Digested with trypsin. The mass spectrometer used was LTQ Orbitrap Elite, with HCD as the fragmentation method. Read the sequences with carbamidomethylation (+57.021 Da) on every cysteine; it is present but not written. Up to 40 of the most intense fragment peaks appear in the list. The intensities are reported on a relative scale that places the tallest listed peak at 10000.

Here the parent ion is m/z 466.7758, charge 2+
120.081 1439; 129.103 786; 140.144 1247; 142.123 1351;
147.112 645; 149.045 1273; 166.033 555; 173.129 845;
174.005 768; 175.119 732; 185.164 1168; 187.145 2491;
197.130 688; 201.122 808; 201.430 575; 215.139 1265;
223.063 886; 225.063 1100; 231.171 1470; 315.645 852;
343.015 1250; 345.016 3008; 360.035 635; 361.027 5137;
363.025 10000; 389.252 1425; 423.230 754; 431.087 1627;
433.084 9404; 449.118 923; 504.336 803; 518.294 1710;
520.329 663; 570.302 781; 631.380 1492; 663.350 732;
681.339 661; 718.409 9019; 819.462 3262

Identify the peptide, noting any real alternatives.
LTSLELTR
Certainty: confident

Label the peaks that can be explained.
175.119  y1
187.145  a2
197.130  b2-H2O
215.139  b2
389.252  y3
518.294  y4
631.380  y5
718.409  y6
819.462  y7

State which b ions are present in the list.
b2.

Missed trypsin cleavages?
No site was missed.

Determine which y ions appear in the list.
y1, y3, y4, y5, y6 and y7.